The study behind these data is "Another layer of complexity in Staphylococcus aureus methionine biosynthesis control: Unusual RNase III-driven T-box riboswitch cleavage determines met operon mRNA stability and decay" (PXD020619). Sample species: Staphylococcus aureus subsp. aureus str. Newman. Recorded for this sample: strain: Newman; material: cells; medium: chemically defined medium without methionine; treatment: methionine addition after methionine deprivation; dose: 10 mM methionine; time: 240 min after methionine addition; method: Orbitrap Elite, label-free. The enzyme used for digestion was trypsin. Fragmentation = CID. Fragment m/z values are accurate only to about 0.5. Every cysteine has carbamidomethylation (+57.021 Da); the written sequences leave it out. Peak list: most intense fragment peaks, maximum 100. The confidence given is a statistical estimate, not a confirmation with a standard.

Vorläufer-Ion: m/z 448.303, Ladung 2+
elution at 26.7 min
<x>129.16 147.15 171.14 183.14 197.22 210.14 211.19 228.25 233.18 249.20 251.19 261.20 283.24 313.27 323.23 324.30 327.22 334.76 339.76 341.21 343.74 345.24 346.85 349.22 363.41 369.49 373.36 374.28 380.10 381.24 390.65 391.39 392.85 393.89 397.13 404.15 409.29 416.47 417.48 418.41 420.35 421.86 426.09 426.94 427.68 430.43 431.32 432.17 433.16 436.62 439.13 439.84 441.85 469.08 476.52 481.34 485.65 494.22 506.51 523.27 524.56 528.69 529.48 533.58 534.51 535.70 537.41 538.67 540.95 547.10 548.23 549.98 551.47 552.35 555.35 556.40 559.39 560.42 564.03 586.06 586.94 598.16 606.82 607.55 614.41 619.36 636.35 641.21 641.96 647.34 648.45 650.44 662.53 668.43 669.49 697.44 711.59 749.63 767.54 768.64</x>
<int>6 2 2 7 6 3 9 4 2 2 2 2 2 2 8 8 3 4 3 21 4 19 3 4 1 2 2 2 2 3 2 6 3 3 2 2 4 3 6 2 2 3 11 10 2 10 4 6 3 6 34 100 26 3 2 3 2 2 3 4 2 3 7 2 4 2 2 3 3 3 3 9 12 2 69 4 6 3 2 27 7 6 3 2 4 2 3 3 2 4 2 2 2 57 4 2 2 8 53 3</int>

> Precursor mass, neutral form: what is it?
A neutral mass of 894.591 Da follows from (m/z − 1.00728) × 2.

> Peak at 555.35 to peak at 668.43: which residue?
A residue mass of 113.08, that of leucine or isoleucine (L/I), matches the observed gap of 113.08.

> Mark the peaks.
147.15 [y1], 345.24 [y3], 555.35 [y5], 668.43 [y6], 767.54 [y7], 228.25 [b2], 341.21 [b3], 551.47 [b5], 749.63 [b7], 129.16 [y1-18], 327.22 [y3-18], 537.41 [y5-18], 650.44 [y6-18], 210.14 [b2-18], 211.19 [b2-17], 323.23 [b3-18], 324.30 [b3-17], 420.35 [b4-18], 313.27 [a3], 439.13 [precursor-18^2+], 552.35 [b5 isotope], 556.40 [y5 isotope], 669.49 [y6 isotope], 768.64 [y7 isotope]

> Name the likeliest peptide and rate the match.
- KVIPIPTK, 99%

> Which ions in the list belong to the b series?
b2, b3, b5 and b7.

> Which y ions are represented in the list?
y1, y3, y5, y6 and y7.

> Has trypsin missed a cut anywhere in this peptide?
No cut occurred after K1, so the count is 1.